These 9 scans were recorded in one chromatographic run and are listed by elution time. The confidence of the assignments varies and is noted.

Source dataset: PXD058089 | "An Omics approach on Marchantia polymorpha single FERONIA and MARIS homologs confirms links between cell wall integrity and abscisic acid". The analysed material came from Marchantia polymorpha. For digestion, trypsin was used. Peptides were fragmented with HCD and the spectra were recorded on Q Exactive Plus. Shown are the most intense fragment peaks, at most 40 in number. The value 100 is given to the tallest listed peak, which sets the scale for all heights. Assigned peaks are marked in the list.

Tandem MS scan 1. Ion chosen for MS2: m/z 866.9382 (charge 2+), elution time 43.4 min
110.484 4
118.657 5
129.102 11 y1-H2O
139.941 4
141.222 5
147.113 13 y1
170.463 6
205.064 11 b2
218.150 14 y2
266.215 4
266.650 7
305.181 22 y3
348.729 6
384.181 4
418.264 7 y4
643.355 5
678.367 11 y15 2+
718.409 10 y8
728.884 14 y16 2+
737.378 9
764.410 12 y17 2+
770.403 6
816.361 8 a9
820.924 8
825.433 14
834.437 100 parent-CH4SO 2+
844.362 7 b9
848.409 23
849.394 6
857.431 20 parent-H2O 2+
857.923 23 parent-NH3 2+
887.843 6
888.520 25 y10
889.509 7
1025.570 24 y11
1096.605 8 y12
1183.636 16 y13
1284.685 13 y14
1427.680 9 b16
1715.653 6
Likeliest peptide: GM[Oxidation]ATATSAHGLGTAALSAK with an M+1 precursor, 99%
Chemical formula: C71H122N22O26S; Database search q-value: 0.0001; Organism: Marchantia polymorpha; Neutral mass: 1731.862 Da (M+1 peak)

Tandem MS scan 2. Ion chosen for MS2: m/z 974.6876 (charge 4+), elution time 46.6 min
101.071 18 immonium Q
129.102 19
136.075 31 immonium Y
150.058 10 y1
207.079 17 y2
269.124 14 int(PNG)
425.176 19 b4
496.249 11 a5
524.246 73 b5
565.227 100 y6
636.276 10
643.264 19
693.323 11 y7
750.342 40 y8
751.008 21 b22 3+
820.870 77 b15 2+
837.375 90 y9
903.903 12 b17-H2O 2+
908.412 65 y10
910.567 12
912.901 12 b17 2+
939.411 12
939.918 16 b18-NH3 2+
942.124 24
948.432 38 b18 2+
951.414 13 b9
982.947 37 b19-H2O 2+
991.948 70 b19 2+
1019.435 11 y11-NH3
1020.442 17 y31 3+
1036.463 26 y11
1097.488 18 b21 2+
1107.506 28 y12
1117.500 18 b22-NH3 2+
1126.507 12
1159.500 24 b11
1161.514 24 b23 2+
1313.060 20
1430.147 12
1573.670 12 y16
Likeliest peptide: TEHGVPSQDAHPQQQPSASPNGASTDYAQASGKPSSSGM with an M+1 precursor, 98%
Chemical formula: C159H244N50O63S; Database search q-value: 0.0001; Organism: Marchantia polymorpha; Neutral mass: 3894.721 Da (M+1 peak)

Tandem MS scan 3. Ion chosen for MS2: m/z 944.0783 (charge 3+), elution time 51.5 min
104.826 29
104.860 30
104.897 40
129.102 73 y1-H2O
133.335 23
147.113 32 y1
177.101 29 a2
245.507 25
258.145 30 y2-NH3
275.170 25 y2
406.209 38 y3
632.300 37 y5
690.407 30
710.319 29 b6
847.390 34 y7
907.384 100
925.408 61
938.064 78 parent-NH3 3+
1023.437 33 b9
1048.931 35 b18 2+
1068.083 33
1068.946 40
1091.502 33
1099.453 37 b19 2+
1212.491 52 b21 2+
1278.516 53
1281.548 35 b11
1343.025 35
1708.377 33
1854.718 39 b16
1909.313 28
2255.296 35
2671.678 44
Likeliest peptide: GFEYGRPTDEEAEEEDKNTPEMQK with an M+1 precursor, 90%
Chemical formula: C118H177N31O48S; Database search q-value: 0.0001; Organism: Marchantia polymorpha; Neutral mass: 2829.213 Da (M+1 peak)

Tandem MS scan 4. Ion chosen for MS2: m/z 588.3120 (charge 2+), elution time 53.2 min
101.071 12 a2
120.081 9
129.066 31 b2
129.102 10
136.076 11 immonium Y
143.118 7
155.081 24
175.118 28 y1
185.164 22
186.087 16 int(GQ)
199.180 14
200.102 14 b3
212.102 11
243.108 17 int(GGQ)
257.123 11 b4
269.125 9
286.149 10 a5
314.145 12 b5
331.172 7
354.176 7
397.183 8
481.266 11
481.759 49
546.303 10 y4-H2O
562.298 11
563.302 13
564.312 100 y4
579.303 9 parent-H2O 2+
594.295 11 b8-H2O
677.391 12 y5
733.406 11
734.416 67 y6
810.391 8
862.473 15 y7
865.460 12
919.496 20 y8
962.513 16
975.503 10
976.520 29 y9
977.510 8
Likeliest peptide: AGAGGQGLP[Oxidation]LYR, 60%
Neutral mass: 1174.609 Da

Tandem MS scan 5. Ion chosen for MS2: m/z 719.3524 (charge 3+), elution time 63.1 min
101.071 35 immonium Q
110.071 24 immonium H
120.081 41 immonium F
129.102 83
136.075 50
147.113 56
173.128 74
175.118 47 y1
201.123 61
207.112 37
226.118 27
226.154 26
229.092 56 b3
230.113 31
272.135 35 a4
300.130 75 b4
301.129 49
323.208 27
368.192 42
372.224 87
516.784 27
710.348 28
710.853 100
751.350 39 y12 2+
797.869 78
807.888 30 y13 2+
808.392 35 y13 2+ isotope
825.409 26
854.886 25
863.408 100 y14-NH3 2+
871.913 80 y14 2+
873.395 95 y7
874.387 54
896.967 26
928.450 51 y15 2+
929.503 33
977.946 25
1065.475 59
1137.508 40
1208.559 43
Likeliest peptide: GGNAIQLTFDHKPDVEEER with an M+1 precursor, 90%
Chemical formula: C92H143N27O33; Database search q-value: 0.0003; Neutral mass: 2155.035 Da (M+1 peak)

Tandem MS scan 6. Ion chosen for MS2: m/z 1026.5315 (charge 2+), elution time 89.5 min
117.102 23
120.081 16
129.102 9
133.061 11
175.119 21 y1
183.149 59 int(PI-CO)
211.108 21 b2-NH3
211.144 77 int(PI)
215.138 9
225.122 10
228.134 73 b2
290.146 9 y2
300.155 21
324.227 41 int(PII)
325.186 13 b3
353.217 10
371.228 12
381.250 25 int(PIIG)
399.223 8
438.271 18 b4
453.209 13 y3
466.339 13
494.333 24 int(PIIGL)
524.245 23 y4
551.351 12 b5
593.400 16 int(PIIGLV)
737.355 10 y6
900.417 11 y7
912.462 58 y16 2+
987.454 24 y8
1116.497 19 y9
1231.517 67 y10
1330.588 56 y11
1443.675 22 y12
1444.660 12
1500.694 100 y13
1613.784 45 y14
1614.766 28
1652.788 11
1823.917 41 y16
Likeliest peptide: VQPIIGLVDESYNVAYDR with an M+1 precursor, 99%
Chemical formula: C92H143N23O30; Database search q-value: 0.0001; Neutral mass: 2051.048 Da (M+1 peak)

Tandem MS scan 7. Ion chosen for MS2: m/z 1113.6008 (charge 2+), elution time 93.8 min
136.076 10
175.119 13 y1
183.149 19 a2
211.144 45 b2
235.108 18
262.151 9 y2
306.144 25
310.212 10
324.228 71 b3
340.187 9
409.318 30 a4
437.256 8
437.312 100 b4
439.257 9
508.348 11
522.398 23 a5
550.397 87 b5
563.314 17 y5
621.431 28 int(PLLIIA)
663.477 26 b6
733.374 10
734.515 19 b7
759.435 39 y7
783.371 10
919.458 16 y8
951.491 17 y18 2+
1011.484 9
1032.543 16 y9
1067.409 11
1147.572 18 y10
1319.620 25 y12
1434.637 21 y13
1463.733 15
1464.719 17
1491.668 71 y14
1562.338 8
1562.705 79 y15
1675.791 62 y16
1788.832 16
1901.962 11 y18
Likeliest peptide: IPLLIIAGDGDDLC[Carbamidomethyl]PVSTISR with an M+1 precursor, 99%
Chemical formula: C97H165N25O32S; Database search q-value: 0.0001; Organism: Marchantia polymorpha; Neutral mass: 2225.187 Da (M+1 peak)

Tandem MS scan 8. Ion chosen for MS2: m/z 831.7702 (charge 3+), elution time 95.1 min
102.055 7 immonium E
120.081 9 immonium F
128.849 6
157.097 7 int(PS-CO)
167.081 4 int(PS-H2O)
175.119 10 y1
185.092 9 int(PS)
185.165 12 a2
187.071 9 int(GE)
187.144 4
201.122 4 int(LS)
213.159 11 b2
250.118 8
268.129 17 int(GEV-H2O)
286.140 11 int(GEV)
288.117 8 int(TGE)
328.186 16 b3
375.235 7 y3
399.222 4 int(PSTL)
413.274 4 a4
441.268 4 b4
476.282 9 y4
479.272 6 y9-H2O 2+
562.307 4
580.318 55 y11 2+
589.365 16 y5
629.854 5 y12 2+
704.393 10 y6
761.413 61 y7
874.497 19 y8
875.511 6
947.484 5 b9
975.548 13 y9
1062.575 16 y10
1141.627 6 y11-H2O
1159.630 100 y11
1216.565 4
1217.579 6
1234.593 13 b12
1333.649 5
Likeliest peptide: VLDLSTNGFTGEVPSTLGDLTSLR with an M+1 precursor, 99%
Chemical formula: C108H178N28O39; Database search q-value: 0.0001; Organism: Marchantia polymorpha; Neutral mass: 2492.289 Da (M+1 peak)

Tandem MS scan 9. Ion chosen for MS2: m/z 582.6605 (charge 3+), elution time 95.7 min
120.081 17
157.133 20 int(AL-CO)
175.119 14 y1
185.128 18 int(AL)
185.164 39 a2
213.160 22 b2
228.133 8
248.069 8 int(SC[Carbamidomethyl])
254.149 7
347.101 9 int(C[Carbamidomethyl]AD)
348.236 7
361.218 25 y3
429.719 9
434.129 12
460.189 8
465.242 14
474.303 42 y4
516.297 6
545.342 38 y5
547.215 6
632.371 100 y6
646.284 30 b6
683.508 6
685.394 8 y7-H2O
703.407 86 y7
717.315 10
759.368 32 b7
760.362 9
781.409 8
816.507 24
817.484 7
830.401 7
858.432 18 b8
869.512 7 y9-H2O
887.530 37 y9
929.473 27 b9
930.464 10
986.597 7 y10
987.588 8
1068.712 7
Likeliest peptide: IVSC[Carbamidomethyl]ADIVALASAISVR with an M+1 precursor, 99%
Chemical formula: C75H133N21O24S; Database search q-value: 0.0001; Organism: Marchantia polymorpha; Neutral mass: 1744.960 Da (M+1 peak)